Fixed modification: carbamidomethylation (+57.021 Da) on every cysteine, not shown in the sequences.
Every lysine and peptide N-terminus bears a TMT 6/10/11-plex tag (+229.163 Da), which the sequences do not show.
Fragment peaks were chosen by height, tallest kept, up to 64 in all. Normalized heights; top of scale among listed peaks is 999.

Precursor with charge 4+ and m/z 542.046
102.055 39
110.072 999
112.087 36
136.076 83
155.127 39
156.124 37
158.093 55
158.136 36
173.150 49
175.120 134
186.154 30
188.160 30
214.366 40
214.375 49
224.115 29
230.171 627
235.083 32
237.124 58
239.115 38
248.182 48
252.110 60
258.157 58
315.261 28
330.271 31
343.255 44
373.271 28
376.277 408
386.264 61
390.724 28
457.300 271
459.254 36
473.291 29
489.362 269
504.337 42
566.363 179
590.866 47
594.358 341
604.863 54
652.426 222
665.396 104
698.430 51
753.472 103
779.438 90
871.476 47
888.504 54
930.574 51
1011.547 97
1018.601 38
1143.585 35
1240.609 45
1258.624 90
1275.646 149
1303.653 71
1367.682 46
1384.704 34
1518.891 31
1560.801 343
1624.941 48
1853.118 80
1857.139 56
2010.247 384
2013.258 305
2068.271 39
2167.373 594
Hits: {"INHANHTGSNHTYLK": "very strong"}
Explained intensity: 54%
Bond coverage: 10 of 14
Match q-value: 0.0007
Residues the ladder does not order: H6-N10
Peak labels: 110.072 = imm(H), 230.171 = intact tag, 376.277 = y1, 594.358 = b3, 457.300 = b2, 489.362 = y2, 652.426 = y3, 566.363 = a3, 1275.646 = b10, 665.396 = b4, 753.472 = y4, 779.438 = b5, 1258.624 = b10-NH3, 136.076 = imm(Y), 252.110 = int NH, 343.255 = b1, 239.115 = int HT, 1143.585 = b9-H2O, 224.115 = int NH-CO, 315.261 = a1

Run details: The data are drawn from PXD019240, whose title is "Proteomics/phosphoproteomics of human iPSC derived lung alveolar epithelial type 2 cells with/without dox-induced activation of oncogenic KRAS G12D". The specimen is from Homo sapiens. Sample conditions: strain: iPSC line with NKX2-1 GFP and SFTPC tdTomato reporters; material: iPSC-derived alveolar epithelial type 2 cells; genotype: doxycycline-inducible KRAS G12D in AAVS1; extract: whole proteome; tmt mix: doxycycline vs vehicle. Digestion: trypsin. What were the spectra measured on? Q Exactive HF-X. Fragments with a clear isotope pattern were recalculated as singly charged ions.